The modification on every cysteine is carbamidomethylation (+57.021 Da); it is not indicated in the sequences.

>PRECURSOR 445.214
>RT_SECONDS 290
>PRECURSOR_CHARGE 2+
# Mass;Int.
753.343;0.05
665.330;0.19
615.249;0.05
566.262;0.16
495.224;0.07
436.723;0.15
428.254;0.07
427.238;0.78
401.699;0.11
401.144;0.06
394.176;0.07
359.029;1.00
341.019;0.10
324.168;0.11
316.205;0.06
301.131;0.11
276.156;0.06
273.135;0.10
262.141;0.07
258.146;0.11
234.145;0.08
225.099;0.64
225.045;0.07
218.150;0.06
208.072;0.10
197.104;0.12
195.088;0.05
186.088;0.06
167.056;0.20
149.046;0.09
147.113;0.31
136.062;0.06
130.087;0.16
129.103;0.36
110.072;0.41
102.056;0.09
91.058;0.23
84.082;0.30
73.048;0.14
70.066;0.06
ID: SHVATCSK
Estimated confidence: very high, 99%
PTMs: only the fixed ones | Formula: C35H60N12O13S | Calculated monoisotopic mass: 888.4124 Da | Explained intensity: 44%
Identified fragments:
84.082 imm(K-NH3)
110.072 imm(H)
129.103 y_1-H2O
130.087 y_1-NH3
147.113 y_1
197.104 a_2
225.099 b_2
234.145 y_2
324.168 b_3
394.176 y_3
401.699 y_7^2+
495.224 y_4
566.262 y_5
665.330 y_6

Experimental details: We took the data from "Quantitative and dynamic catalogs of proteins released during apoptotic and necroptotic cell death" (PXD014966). The origin of the sample is Homo sapiens. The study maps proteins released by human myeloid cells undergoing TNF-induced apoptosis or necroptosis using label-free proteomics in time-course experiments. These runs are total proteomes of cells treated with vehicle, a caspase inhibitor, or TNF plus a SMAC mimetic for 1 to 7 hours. The sample: time: 3 h; method: label-free. Digestion was done with trypsin. The fragments were produced by HCD.